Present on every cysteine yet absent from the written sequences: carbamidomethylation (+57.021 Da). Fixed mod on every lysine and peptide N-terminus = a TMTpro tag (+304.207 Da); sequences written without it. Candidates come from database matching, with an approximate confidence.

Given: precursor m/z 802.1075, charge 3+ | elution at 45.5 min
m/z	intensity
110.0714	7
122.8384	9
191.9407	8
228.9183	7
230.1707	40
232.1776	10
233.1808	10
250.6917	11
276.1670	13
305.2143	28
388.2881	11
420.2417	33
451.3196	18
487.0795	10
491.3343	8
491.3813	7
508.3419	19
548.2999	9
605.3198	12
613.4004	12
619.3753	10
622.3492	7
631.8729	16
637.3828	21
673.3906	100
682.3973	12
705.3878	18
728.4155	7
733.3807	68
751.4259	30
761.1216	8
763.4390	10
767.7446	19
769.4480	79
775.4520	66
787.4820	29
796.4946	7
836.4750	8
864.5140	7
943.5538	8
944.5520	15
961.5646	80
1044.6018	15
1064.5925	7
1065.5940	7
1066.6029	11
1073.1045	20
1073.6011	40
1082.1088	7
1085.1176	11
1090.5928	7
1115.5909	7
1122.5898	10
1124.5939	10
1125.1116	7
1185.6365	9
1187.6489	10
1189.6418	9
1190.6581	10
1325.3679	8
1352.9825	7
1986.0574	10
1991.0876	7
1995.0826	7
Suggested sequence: DQGQPKT(ph)PLNEGK
Posterior probability: 0.99
Modified residues: phosphorylation on T7; Molecular formula: C83[13C]21H174N21[15N]6O34P; Precursor mass error: +1.1 ppm; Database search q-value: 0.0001; Source protein: cAMP-dependent protein kinase inhibitor beta (Pkib, Q04758); Order not fixed by the main ion series: P5-K6
Fragment ions: 305.21 -> whole tag, 420.24 -> b1, 451.32 -> y1, 508.34 -> y2, 548.30 -> b2, 605.32 -> b3, 619.38 -> y3-H2O, 631.87 -> b6++, 637.38 -> y3, 673.39 -> b7-H3PO4++, 705.39 -> a4, 733.38 -> b4, 751.43 -> y4, 769.45 -> precursor-H3PO4+++, 787.48 -> y9-H3PO4++, 836.48 -> y9++, 864.51 -> y5, 943.55 -> y6-H2O, 961.56 -> y6, 1044.60 -> y7-H3PO4

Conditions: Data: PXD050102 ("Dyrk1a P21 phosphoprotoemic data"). Source organism: Mus musculus. The study characterises knock-in mice carrying a human autism-linked Dyrk1a frameshift mutation (I48K) and tests whether early chronic lithium treatment rescues their phenotypes. Whole-brain phospho-proteomes were compared between wild-type and mutant mice, vehicle- or lithium-treated, at postnatal day 21. Only two fraction runs are deposited, so each run likely holds several conditions. Conditions of this sample: material: whole brain; time: postnatal day 21; extract: phosphopeptide immunoaffinity enrichment. Protease: trypsin. Spectra were recorded on Orbitrap Fusion using HCD fragmentation.